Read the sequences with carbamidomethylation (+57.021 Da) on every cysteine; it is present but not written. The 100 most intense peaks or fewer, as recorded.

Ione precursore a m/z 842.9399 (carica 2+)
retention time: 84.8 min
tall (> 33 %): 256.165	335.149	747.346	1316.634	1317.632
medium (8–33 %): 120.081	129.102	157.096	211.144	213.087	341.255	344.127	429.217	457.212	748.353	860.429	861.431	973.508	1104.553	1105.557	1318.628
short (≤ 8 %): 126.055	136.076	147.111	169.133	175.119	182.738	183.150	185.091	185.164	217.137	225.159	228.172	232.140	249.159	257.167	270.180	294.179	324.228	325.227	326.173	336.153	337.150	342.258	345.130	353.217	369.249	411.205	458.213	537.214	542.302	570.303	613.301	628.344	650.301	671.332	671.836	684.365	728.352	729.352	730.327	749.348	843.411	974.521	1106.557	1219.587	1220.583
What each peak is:
y1 +R 175.119
y2 +C 335.149
y4 +SD 537.214
y6 +PL 747.346
y7 +L 860.429
y8 +I 973.508
y9 +M 1104.553
y10 +D 1219.587
y11 +P 1316.634
b2 +VG 157.096
b3 +V 256.165
b4 +I 369.249
a2 129.102
a3 228.172
a4 341.255
internal-IP-CO 183.150
internal-PD-CO 185.091
internal-IP 211.144
internal-PD 213.087
internal-GVI 270.180
internal-ILP 324.228
internal-IPD 326.173
internal-PDM 344.127
internal-IPDM 457.212
b3 iso1 257.167
y2 iso1 336.153
a4 iso1 342.258
internal-PDM iso1 345.130
internal-IPDM iso1 458.213
y6 iso1 748.353
y7 iso1 861.431
y9 iso1 1105.557
y9 iso2 1106.557
y10 iso1 1220.583
y11 iso1 1317.632
y11 iso2 1318.628
Top candidate: VGVIPDMILPLSDCR
Certainty: 99%
Calculated monoisotopic mass: 1683.8688 Da; Matched intensity: 86%; Cleavages seen: 11 of 14; Protein's organism: Dreissena polymorpha

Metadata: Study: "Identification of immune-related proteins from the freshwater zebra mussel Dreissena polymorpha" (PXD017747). Species: Dreissena polymorpha. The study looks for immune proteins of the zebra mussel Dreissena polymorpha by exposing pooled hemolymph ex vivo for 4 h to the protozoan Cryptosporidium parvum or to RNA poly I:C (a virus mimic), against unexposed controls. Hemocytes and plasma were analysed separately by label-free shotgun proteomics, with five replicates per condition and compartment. Proteolytic enzyme: trypsin. The measurements were made on Q Exactive HF.